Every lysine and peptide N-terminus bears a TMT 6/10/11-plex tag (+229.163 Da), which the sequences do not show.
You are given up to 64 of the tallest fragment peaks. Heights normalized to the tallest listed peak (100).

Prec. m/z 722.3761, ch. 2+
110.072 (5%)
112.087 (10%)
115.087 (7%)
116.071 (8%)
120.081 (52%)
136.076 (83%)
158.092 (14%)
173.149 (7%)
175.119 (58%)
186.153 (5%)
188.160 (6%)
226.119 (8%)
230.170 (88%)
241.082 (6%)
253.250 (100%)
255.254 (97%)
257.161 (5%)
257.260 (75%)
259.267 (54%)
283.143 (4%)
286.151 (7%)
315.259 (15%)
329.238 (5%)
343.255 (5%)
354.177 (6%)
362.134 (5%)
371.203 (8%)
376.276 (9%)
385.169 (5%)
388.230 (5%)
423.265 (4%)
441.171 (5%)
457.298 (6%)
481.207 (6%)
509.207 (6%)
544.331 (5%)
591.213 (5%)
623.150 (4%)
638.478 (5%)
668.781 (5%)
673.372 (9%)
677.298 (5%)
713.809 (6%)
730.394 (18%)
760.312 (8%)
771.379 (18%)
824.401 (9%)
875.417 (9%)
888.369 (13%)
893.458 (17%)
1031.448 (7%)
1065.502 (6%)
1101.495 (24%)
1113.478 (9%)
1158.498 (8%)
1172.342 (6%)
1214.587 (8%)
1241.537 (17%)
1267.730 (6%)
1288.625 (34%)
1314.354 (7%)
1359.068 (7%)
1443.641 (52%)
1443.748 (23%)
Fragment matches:
175.119: y(1)+ +R
388.230: y(4)+ +GGV
771.379: y(7)+ +GYY
1101.495: y(10)+ +NSE
343.255: b(1)+ +L
457.298: b(2)+ +N
544.331: b(3)+ +S
673.372: b(4)+ +E
730.394: b(5)+ +G
893.458: b(6)+ +Y
158.092: y(1)-NH3+
257.161: y(2)-NH3+
371.203: y(4)-NH3+
315.259: a(1)+
1443.748: precursor+
112.087: R-NH3 immonium
136.076: Y immonium
230.170: cleaved tag
Sequences that fit: {"LNSEGYYGGVR": "99%"}
Theoretical neutral mass: 1442.7357 Da
Share of listed intensity explained: 36%
Bonds covered: 8 of 10
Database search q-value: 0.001
Protein: Glucuronokinase 1 (KIW84_011353, A0A9D5BEQ0)
Position in protein: 74-84
Organism: Pisum sativum
Measured neutral mass: 1442.738 Da
Residues the ladder does not order: G8-V10

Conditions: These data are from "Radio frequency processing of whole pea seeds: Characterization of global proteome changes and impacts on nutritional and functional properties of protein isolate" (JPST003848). Biological source: Lathyrus oleraceus subsp. oleraceus. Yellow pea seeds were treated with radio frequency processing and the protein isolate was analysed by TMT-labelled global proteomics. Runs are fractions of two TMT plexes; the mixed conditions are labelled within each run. The sample: material: seed protein isolate. Proteolysis was carried out with trypsin. Instrument = Q Exactive.